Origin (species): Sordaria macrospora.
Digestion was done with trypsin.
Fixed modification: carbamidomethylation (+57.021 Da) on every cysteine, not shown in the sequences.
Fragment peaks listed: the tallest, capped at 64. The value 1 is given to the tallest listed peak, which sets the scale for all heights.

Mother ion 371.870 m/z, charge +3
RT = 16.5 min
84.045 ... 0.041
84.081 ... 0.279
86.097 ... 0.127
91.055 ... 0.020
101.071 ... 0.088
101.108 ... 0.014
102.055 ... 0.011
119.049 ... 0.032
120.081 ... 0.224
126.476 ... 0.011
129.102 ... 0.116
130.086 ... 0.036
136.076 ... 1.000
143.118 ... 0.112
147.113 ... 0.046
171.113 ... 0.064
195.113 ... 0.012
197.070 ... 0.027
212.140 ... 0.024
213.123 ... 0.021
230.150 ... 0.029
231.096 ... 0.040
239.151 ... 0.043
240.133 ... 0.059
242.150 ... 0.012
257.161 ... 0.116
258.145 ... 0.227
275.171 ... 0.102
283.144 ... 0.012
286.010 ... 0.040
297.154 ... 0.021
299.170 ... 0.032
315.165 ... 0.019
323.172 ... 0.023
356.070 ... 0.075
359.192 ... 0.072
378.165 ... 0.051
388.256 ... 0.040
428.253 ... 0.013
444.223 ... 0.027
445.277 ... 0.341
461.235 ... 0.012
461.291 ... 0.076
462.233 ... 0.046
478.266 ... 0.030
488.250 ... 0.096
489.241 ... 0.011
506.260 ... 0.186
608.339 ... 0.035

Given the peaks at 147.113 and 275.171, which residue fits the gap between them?
The observed gap, 128.058, agrees with the residue mass of glutamine (Q), 128.059.

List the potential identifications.
KTEFYGIQK (99%)

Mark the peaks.
147.11 y(1)+, 275.17 y(2)+, 388.26 y(3)+, 445.28 y(4)+, 608.34 y(5)+, 230.15 b(2)+, 359.19 b(3)+, 506.26 b(4)+, 129.10 y(1)-H2O+, 130.09 y(1)-NH3+, 257.16 y(2)-H2O+, 258.15 y(2)-NH3+, 428.25 y(4)-NH3+, 212.14 b(2)-H2O+, 213.12 b(2)-NH3+, 488.25 b(4)-H2O+, 101.11 a(1)+, 478.27 a(4)+, 143.12 GI-CO internal, 171.11 GI internal, 231.10 TE internal, 242.15 IQ internal, 299.17 GIQ internal, 378.17 TEF internal, 462.23 YGIQ internal, 84.05 imm(E-H2O), 84.08 imm(K-NH3), 86.10 imm(L/I), 101.07 imm(Q), 102.06 imm(E), 120.08 imm(F), 136.08 imm(Y)

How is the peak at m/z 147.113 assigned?
mz=147.113; ion=y(1)+; description=the last residue (K), charge 1+

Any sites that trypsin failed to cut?
1 missed: after K1.

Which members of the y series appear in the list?
y1, y2, y3, y4 and y5.